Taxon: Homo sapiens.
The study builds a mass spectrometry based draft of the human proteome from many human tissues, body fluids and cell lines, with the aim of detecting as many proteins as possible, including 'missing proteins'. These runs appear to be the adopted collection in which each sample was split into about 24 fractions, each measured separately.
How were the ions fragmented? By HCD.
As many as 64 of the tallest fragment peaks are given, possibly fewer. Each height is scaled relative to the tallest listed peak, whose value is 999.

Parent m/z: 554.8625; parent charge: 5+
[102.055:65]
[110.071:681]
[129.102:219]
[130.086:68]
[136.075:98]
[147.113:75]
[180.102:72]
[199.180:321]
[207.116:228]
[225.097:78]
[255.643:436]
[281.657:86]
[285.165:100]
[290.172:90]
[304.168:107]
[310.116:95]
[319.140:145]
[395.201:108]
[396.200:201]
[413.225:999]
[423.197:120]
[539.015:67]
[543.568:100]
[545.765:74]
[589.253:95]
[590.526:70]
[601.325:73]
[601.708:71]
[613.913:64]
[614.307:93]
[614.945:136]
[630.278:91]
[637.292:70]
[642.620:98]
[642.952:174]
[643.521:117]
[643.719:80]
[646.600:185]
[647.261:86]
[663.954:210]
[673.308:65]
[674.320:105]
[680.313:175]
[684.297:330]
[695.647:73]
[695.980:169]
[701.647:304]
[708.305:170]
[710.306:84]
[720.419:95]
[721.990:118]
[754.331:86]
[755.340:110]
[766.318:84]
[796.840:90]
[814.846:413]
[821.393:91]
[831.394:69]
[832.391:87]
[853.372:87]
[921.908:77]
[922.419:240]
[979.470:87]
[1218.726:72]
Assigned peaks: y2 +HY (319.14), y14++ (766.32), y15++ +P (814.85), y15+++ (543.57), y16+++ +H (589.25), y18+++ +GD (646.60), y19+++ +L (684.30), y20+++ +L (721.99), b2 +QR (285.17), b3 +Q (413.23), b3++ (207.12), b4++ +P (255.64), b5++ +P (304.17), b6 +L (720.42), b3-NH3 (396.20), internal HS (225.10), internal GDH (310.12), internal LGDH (423.20), imm. E (102.06), imm. H (110.07), imm. Y (136.08)
Likeliest peptide: QRQPPLLGDHPAEYGGPHGGYHSHY
Certainty: 90%
Chemical formula: C124H172N38O36
Theoretical neutral mass: 2769.2796 Da
Precursor error: -1.3 ppm
Explained intensity: 50%